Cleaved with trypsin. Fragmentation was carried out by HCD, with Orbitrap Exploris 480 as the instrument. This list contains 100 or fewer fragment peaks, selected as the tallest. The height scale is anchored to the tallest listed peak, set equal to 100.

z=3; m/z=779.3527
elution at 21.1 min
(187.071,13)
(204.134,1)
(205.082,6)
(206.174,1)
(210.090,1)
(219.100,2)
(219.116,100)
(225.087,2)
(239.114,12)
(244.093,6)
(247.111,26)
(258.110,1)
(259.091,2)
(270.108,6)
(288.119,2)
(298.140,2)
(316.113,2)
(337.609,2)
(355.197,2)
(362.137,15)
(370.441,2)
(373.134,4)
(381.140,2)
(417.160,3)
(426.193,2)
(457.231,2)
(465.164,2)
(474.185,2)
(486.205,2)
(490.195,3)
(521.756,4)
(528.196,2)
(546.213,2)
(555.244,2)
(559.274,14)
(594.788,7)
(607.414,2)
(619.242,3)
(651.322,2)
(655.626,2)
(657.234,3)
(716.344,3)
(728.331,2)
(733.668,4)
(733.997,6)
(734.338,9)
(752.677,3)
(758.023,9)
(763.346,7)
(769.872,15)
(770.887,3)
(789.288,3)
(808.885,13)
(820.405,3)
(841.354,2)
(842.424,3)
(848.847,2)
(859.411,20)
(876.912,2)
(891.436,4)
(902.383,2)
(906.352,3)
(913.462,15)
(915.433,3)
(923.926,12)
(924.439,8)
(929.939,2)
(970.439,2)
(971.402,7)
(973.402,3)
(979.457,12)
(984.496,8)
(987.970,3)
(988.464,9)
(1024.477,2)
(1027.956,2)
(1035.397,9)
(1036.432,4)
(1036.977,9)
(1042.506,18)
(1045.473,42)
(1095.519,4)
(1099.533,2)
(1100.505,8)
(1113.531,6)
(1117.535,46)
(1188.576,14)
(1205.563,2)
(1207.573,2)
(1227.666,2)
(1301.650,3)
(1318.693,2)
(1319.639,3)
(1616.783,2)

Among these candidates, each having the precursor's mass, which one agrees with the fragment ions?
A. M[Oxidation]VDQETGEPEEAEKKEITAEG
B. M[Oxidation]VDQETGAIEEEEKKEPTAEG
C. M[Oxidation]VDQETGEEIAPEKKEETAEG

C, peptide M[Oxidation]VDQETGEEIAPEKKEETAEG.

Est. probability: 0.99
Fragment matches:
187.07: y2-H2O
205.08: y2
219.12: a2
244.09: int DQ
247.11: b2
258.11: y3-H2O
259.09: int EE
270.11: int ETG-H2O
288.12: int ETG
298.14: b3-CH4SO
316.11: int GEE
355.20: int PEK
362.14: b3
373.13: int DQE
417.16: int ETGE
474.19: int DQET
490.20: b4
555.24: b5-CH4SO
559.27: y10²⁺
594.79: y11²⁺
619.24: b5
651.32: y12²⁺
758.02: prec-CH4SO³⁺
763.35: y7
808.89: y15²⁺
859.41: y16²⁺
891.44: y8
906.35: b8
915.43: y17-NH3²⁺
923.93: y17²⁺
979.46: y18-NH3²⁺
987.97: y18²⁺
1035.40: b9
1036.98: y19-NH3²⁺
1045.47: y19²⁺
1099.53: y10-H2O
1100.51: y10-NH3
1117.54: y10
1188.58: y11
1301.65: y12
1616.78: y15